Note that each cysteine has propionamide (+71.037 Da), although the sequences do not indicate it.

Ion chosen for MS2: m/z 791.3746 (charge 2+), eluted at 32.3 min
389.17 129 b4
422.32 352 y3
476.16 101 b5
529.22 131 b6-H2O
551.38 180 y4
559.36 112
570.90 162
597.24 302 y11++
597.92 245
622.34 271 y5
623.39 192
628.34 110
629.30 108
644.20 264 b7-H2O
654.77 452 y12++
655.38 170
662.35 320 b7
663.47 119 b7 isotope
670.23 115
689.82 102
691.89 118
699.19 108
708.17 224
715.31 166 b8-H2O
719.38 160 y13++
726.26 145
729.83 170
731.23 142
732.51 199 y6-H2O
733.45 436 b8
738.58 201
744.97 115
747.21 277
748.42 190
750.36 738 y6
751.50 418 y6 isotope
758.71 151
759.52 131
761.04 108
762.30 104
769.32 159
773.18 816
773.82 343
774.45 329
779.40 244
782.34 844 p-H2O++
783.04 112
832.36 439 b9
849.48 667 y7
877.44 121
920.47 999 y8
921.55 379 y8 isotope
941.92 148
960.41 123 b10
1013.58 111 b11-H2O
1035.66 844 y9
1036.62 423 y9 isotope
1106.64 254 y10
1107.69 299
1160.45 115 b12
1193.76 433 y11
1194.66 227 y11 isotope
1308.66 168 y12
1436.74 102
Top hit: SGEDSADAVQAEFKK
Assignment confidence: almost certain
Elemental formula: C66H104N18O27; Monoisotopic mass: 1580.7318 Da; Error: +1.8 ppm; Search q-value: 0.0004; Order not fixed by the main ion series: S1-G2, F13-K15

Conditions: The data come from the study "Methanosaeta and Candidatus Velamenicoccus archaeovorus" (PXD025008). Conditions of this sample: run type: fraction series; organism: Methanosaeta and Candidatus Velamenicoccus archaeovorus (enrichment culture); material: cells; medium: methanogenic medium with limonene as carbon source; fraction: gel slice 01. Digest: trypsin. Spectra were acquired by CID fragmentation; the instrument was LTQ Orbitrap Velos. Expect fragment mass errors of up to 0.5 m/z.